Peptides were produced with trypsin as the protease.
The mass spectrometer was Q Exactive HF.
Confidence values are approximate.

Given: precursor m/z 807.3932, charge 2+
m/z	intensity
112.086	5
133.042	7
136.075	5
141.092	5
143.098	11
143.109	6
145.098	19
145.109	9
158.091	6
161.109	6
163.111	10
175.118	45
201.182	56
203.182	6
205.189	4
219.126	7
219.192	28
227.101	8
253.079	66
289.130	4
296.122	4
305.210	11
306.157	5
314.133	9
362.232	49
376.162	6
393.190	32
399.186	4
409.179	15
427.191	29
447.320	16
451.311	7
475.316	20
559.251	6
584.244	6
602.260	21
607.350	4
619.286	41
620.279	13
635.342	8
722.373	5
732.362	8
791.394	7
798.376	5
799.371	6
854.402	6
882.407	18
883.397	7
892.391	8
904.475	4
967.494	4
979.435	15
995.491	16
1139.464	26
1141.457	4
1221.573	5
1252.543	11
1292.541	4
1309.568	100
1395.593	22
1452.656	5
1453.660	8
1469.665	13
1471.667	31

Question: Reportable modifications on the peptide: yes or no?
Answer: Yes, the peptide bears an iTRAQ 8-plex tag on the N-terminus, carbamidomethylation on C3 and carbamidomethylation on C5.

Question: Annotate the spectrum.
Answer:
175.118 y(1)
306.157 y(2)
393.190 y(3)
619.286 y(5)
732.362 y(6)
892.391 y(7)
979.435 y(8)
1139.464 y(9)
1252.543 y(10)
362.232 b(1)
475.316 b(2)
635.342 b(3)
722.373 b(4)
882.407 b(5)
995.491 b(6)
1221.573 b(8)
158.091 y(1)-NH3
289.130 y(2)-NH3
376.162 y(3)-NH3
602.260 y(5)-NH3
447.320 a(2)
607.350 a(3)
967.494 a(6)
798.376 p-H2O++
296.122 int. PES-H2O
314.133 int. PES
112.086 Imm-R-NH3
133.042 Imm-C(cam)
305.210 intact tag

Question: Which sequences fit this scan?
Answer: [+304.2054]-GLC[+57.0215]SC[+57.0215]LPESMR 99%

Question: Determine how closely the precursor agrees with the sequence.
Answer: Expected m/z 807.3912; deviation +2.5 ppm.

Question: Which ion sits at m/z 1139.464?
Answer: The ion observed at m/z 1139.464 is y(9). It represents the last 9 residues (CSCLPESMR), charge 1+.

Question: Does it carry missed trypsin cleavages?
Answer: No site was missed.